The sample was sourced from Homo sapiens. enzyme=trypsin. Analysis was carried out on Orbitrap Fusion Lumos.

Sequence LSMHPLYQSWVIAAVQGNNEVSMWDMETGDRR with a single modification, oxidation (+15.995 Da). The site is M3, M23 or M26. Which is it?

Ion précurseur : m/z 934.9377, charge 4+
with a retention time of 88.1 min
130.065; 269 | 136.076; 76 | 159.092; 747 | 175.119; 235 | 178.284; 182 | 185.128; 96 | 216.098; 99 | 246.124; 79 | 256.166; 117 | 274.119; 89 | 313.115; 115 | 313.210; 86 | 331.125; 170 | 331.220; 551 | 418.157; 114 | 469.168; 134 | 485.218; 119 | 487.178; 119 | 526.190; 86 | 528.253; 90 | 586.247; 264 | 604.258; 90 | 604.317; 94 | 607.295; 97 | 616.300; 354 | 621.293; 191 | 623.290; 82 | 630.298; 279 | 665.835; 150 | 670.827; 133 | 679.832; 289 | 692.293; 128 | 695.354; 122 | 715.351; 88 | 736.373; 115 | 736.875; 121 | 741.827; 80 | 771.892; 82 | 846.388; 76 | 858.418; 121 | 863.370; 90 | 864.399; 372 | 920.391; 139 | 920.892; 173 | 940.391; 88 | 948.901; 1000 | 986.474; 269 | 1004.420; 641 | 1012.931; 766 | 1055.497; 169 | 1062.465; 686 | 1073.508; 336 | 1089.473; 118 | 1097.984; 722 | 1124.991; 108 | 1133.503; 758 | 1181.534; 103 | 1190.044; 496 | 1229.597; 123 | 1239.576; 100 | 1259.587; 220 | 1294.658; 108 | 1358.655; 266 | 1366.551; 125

It is M3, and not M23, that fits y16 2+ at 948.901, y17 2+ at 1012.931 and y20 2+ at 1133.503. Localization to M3 is in line with y16 2+ at 948.901, y17 2+ at 1012.931 and y20 2+ at 1133.503; localization to M26 is not. The site is M3, and the peptide is written LSM(ox)HPLYQSWVIAAVQGNNEVSMWDMETGDRR.

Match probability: 99%
Explained peaks:
- Imm-Y, 136.076
- Imm-W, 159.092
- y1, 175.119
- internal-IA, 185.128
- internal-QS, 216.098
- internal-SW-CO, 246.124
- internal-IAA, 256.166
- internal-SW, 274.119
- y2-H2O, 313.210
- y2, 331.220
- b4, 485.218
- b9-H2O 2+, 528.253
- y5, 604.317
- b10-H2O 2+, 621.293
- b10 2+, 630.298
- b11-H2O 2+, 670.827
- b11 2+, 679.832
- y11 2+, 692.293
- b6, 695.354
- y6-H2O, 715.351
- b12 2+, 736.373
- b12 2+ 13C, 736.875
- y12 2+, 741.827
- b13 2+, 771.892
- y7-H2O, 846.388
- b7, 858.418
- y14 2+, 863.370
- y7, 864.399
- y15 2+, 920.391
- y15 2+ 13C, 920.892
- y16-NH3 2+, 940.391
- y16 2+, 948.901
- b8, 986.474
- y17-NH3 2+, 1004.420
- y17 2+, 1012.931
- b9-H2O, 1055.497
- y18 2+, 1062.465
- b9, 1073.508
- y19-NH3 2+, 1089.473
- y19 2+, 1097.984
- y20-NH3 2+, 1124.991
- y20 2+, 1133.503
- y21-NH3 2+, 1181.534
- y21 2+, 1190.044
- y22 2+, 1239.576
- b10, 1259.587
- b11-CH4SO, 1294.658
- b11, 1358.655
- y11-NH3, 1366.551